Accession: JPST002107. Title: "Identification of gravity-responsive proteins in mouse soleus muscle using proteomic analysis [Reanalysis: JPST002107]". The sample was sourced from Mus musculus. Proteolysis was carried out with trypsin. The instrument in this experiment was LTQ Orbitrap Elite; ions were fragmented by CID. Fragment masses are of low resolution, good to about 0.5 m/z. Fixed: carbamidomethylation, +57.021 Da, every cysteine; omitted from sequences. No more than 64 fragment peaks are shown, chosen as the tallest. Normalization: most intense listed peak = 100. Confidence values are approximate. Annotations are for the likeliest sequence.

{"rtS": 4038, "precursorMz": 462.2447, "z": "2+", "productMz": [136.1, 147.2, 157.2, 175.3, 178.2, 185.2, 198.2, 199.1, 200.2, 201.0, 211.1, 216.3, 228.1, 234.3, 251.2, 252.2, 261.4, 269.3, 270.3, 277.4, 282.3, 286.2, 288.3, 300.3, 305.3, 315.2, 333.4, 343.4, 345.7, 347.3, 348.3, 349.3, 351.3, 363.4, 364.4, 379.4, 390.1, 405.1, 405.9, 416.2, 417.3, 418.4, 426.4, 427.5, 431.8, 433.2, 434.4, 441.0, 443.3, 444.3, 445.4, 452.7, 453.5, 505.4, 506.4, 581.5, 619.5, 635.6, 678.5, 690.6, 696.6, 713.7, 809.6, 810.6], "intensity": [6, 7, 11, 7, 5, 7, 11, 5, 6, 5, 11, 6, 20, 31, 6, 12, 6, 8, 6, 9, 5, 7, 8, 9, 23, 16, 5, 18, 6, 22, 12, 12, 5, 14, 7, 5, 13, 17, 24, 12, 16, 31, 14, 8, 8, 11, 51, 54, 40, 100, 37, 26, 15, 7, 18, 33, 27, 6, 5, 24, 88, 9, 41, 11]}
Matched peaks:
147.2: y1
234.3: y2
305.3: y3
418.4: y4
581.5: y5
696.6: y6
809.6: y7
228.1: b2
343.4: b3
506.4: b4
619.5: b5
690.6: b6
216.3: y2-H2O
288.3: y3-NH3
678.5: y6-H2O
200.2: a2
315.2: a3
136.1: imm Y
810.6: y7 isotope
ID: [Carbamyl]-ALDYIASK
Match confidence: likely, 80%
Competing matches: another sequence or form - long shot, 20%
Precursor neutral mass: 922.475 Da